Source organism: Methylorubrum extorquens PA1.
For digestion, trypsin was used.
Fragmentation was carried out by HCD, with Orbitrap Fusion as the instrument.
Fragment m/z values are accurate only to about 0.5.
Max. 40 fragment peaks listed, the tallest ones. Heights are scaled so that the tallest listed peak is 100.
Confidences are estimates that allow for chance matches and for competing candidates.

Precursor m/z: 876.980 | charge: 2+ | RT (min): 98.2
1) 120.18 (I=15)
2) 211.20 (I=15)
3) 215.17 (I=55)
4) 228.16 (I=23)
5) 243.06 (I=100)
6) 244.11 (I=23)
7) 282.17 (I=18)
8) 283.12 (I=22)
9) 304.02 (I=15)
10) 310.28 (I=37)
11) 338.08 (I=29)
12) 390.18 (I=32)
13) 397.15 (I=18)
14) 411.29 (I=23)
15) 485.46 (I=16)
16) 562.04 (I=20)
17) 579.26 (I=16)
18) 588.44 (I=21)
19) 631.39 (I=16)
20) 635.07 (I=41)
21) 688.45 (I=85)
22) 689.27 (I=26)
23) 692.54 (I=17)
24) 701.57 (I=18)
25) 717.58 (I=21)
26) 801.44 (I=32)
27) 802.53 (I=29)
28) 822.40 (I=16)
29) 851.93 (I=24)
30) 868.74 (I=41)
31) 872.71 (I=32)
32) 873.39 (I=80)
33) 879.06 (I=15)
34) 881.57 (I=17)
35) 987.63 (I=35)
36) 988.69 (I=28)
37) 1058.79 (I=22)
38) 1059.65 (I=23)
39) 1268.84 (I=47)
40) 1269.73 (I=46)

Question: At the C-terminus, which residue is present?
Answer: Arginine, written R.

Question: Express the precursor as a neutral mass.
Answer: A neutral mass of 1751.945 Da follows from (m/z − 1.00728) × 2.

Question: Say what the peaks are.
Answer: y(4) (390.18); y(7) (631.39); y(8) (688.45); y(9) (801.44); y(10) (872.71); y(11) (987.63); y(12) (1058.79); y(14) (1268.84); y(14)++ (635.07); b(2) (243.06); b(4) (485.46); b(8) (881.57); a(2) (215.17); y(8) iso1 (689.27); y(11) iso1 (988.69); y(14) iso1 (1269.73)

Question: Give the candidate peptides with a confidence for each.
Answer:
  ELIEPLADALGAAVGASR (prob. 99%)

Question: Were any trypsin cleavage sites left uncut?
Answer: There are none.

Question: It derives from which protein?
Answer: Electron transfer flavoprotein subunit alpha (KEC54_08895, A0AAX3WJC6), residues 213 to 230 (not unique: other genes encoding it, 2).

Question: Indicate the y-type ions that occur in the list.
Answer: y4, y7, y8, y9, y10, y11, y12 and y14.

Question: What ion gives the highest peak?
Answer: The signal at m/z 243.06 is annotated b(2): the first 2 residues (EL), charge 1+.